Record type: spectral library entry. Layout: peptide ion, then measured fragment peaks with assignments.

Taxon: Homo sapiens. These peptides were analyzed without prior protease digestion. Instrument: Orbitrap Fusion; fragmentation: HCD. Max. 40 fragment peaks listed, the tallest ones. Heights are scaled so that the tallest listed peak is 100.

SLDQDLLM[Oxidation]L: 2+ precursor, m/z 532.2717
84.04 8 imm(Q-NH3)
84.08 18
86.10 100 imm(L/I)
87.06 7
110.07 7
120.08 47
129.10 15
132.10 35 y1
173.13 58 a2
173.48 10
200.14 12
201.12 24 b2
215.14 19 y2-CH4SO
244.09 8 int(DQ)
261.13 9 y2-H2O
279.14 40 y2
279.17 14
316.15 6 b3
342.10 7
359.12 16 int(DQD)
392.22 13 y3
444.21 7 b4
466.73 28
472.21 7 int(LDQD)
500.28 6 prec-CH4SO(2+)
523.28 9
541.23 6 b5-H2O
559.24 8 b5
654.31 8 b6-H2O
670.43 7
671.43 12
672.33 19 b6
767.40 9 b7-H2O
783.51 10
784.51 30
785.41 21 b7
799.42 7 y7-CH4SO
863.42 8 y7
931.58 7
932.45 21 b8
Conf.: high

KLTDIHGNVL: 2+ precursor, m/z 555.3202
84.08 75 imm(K-NH3)
86.10 37 imm(L/I)
101.11 5 a1
110.07 39 imm(H)
129.10 79
132.10 7 y1
134.06 20
136.08 22
162.06 85
197.17 9
199.18 5
225.16 6 b2-NH3
240.14 5
242.19 5 b2
247.15 13
249.16 7
251.15 6
275.14 57
277.16 6
348.19 8
431.73 6 b8-NH3(2+)
440.24 23 b8(2+)
458.26 6 b4
475.78 10
477.23 8
489.78 20 b9(2+)
539.30 5 y5
546.81 9 prec-NH3(2+)
632.29 8
633.33 11
704.36 11
708.41 5 b6
737.36 6
817.45 100
850.45 7 y8-H2O
868.46 12 y8
879.47 7 b8
930.53 31
956.51 12
981.54 7 y9
Conf.: high

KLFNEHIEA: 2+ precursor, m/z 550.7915
84.04 9 imm(E-H2O)
84.08 100 imm(K-NH3)
86.10 73 imm(L/I)
102.06 9 imm(E)
110.07 63 imm(H)
120.08 12 imm(F)
129.10 85
136.08 7
178.13 6
197.17 10
201.09 27 y2-H2O
215.14 6 int(IE-CO)
219.10 6 y2
223.16 8 int(HI-CO)
224.18 6 b2-H2O
243.14 13 int(IE)
249.10 7 int(EH-H2O)
251.15 9 int(HI)
267.11 9 int(EH)
371.21 14
376.69 6 b6-NH3(2+)
381.15 8 int(NEH)
385.21 19 b6(2+)
441.75 8 b7(2+)
469.24 7 y4
493.78 11
500.23 7
506.27 24 b8(2+)
528.22 16 int(FNEH)
542.28 25 prec-NH3(2+)
613.31 11
632.35 8 b5
641.31 21
741.41 9 a6
752.38 9 b6-NH3
754.39 10
769.40 51 b6
859.40 14 y7
882.49 15 b7
972.49 13 y8
Conf.: high

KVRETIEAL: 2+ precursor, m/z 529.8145
84.04 10 imm(E-H2O)
84.08 62 imm(K-NH3)
86.10 100 imm(L/I)
101.07 6
102.06 10 imm(E)
110.07 13
120.08 7
129.10 51
132.10 36 y1
136.08 10
157.13 5
173.48 10
187.15 44 int(TI-CO)
200.14 7
201.09 6 int(EA)
203.14 19 y2
215.14 19 int(TI)
228.14 6
243.14 6 int(IE)
350.23 17
414.75 6
422.75 10
428.75 19 b7(2+)
450.27 8
464.27 21 b8(2+)
473.32 9
520.81 10 prec-H2O(2+)
596.35 7 b5-H2O
602.37 10
614.37 8 b5
699.46 15 a6
727.45 14 b6
731.41 27
828.50 12 a7
831.46 5 y7
844.49 32
856.50 36 b7
927.53 12 b8
930.53 6 y8
931.52 5
Conf.: high